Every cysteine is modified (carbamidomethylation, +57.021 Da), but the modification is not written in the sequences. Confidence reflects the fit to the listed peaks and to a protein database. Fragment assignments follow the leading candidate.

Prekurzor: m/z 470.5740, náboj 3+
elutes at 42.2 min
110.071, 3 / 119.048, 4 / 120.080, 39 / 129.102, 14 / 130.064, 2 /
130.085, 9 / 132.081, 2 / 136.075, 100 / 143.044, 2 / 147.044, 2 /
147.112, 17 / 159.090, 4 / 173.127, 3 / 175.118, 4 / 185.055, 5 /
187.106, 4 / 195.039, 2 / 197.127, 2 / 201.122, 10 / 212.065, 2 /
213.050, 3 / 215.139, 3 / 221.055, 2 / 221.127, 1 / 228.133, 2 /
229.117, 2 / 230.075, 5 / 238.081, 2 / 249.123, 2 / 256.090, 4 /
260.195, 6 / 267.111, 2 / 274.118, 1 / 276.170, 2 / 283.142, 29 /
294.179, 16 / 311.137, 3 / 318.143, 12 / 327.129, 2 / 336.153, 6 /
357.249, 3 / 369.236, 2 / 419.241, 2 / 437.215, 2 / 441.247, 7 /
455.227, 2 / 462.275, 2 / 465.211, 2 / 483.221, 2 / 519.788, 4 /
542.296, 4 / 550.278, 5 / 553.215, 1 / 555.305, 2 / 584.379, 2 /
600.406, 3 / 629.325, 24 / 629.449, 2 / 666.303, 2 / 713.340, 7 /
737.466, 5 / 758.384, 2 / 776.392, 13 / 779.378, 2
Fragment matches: y1 +K 147.11; y2 +L 260.20; y5 +NLI 600.41; y6 +H 737.47; y6++ 369.24; y7++ +W 462.28; y8++ +D 519.79; y9++ +A 555.31; b2 +DN 230.08; y1-H2O 129.10; y1-NH3 130.09; b2-H2O 212.07; b2-NH3 213.05; imm. H 110.07; imm. W 159.09
Peptide: DNAADWHNLILK
Estimated confidence: 99%
Formula: C63H96N18O19 | Precursor mass error: -6.9 ppm | Explained intensity: 18% | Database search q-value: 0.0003 | Taxon: Homo sapiens
Likely interfering peptide: YFSTFFK, charge 2, m/z 470.23; its peaks: y2 294.18; b2 311.14; y3 441.25; y4 542.30; y5 629.33; y6 776.39

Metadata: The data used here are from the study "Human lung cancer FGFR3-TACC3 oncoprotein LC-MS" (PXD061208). The biological material was derived from Homo sapiens. The study looks for interaction partners that may mediate oncogenesis driven by the FGFR3-TACC3 fusion in lung cancer. FLAG immunoprecipitates from A549 cells expressing FGFR3 or one of two FGFR3-TACC3 fusion variants (FTS, FTL) were analysed by label-free quantitative proteomics. Sample conditions: strain: A549; material: cell lysate immunoprecipitate; extract: anti-FLAG immunoprecipitation. Proteins were digested with trypsin. Setup: Orbitrap Exploris 480, HCD.